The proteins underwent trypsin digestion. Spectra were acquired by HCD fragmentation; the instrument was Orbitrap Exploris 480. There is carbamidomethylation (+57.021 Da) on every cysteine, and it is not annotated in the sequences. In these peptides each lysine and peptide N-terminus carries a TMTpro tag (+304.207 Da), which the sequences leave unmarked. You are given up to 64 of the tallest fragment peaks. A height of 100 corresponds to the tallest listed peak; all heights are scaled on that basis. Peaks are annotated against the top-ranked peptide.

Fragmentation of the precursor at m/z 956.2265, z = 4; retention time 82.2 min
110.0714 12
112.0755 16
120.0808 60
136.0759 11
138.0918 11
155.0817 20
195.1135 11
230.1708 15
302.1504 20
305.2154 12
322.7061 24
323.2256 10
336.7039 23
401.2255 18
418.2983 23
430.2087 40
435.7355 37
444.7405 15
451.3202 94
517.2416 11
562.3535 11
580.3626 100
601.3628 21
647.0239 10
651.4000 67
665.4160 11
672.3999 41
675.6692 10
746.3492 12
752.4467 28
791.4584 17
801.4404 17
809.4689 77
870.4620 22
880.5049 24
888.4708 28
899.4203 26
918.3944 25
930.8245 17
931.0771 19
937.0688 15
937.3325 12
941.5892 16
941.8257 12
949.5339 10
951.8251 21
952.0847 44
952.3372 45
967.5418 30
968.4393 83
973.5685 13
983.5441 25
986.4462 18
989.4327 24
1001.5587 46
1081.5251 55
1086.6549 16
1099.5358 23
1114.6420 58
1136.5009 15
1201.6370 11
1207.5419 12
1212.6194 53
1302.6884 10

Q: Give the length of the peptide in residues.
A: Residue count: 32.

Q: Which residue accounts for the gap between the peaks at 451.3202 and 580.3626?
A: The spacing of 129.0424 matches glutamate (E), whose residue mass is 129.0426.

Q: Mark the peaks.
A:
ion	m/z
imm F	120.0808
int PG	155.0817
int PGF	302.1504
intact tag	305.2154
b1+	418.2983
int PGFQ	430.2087
y1+	451.3202
int PGFQS	517.2416
y2-H2O+	562.3535
y2+	580.3626
b4-H3PO4+	601.3628
y3+	651.4000
b5-H3PO4+	672.3999
y4+	752.4467
y5-H2O+	791.4584
b6-H3PO4+	801.4404
y5+	809.4689
y6+	880.5049
b7-H3PO4+	888.4708
b6+	899.4203
y7-H2O+	949.5339
y7+	967.5418
b7-H2O+	968.4393
b7+	986.4462
b8-H3PO4+	1001.5587
b8-H2O+	1081.5251
b8+	1099.5358
b9-H3PO4+	1114.6420
y9+	1201.6370
b9+	1212.6194
y10+	1302.6884

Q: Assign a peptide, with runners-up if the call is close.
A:
  LGGS(+79.97)AESLIPGFQSTQGDAFATTSFSAGTAEK | firm

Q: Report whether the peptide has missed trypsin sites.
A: There are none.

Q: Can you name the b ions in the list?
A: b1, b6, b7, b8 and b9.

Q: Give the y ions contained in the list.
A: y1, y2, y3, y4, y5, y6, y7, y9 and y10.